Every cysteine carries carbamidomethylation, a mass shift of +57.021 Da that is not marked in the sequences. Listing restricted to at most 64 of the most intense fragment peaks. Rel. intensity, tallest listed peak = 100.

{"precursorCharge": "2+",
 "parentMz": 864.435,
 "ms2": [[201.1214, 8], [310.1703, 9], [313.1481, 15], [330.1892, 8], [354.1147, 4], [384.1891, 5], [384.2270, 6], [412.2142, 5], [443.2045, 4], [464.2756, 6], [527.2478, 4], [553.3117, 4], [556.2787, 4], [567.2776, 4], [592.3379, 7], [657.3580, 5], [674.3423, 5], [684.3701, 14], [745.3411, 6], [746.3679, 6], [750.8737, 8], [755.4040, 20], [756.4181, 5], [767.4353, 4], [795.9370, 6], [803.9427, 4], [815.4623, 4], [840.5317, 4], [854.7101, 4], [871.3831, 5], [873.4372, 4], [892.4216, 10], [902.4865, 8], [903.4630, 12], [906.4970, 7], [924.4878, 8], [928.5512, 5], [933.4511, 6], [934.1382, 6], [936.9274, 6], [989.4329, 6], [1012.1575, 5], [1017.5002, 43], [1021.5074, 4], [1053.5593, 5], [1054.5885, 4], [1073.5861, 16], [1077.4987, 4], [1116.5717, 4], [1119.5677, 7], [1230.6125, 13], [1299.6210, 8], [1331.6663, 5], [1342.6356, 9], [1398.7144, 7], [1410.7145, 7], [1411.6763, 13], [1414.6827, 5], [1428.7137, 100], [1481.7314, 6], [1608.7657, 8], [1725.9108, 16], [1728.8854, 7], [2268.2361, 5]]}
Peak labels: 201.1214 a2, 313.1481 internal PTN, 384.1891 internal APTN, 527.2478 internal PTNVD, 684.3701 y5, 755.4040 y6, 1017.5002 y8, 1116.5717 y9, 1230.6125 y10, 1331.6663 y11, 1410.7145 y12-H2O, 1411.6763 y12-NH3, 1428.7137 y12, 1481.7314 y13-H2O
Hits: {"DLAPTNVDFAFNLYK": "99%"}
Modifications: none | Explained intensity: 45% | Source protein: Corticosteroid-binding globulin (Serpina6, Q06770) | Precursor neutral mass: 1726.855 Da | Stretches of unproven order: D1-A3, D8-F9, F11-K15

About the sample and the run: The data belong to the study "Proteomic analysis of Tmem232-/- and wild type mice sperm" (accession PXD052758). Species sampled: Mus musculus. Recorded for this sample: material: sperm from caudal epididymis; time: 8 weeks old; multiplexed genotypes: Tmem232 knockout and wild type. The digest was prepared with trypsin. Instrument used: timsTOF Pro. Processing: isotope clusters collapsed and converted to charge 1; other peaks left as measured.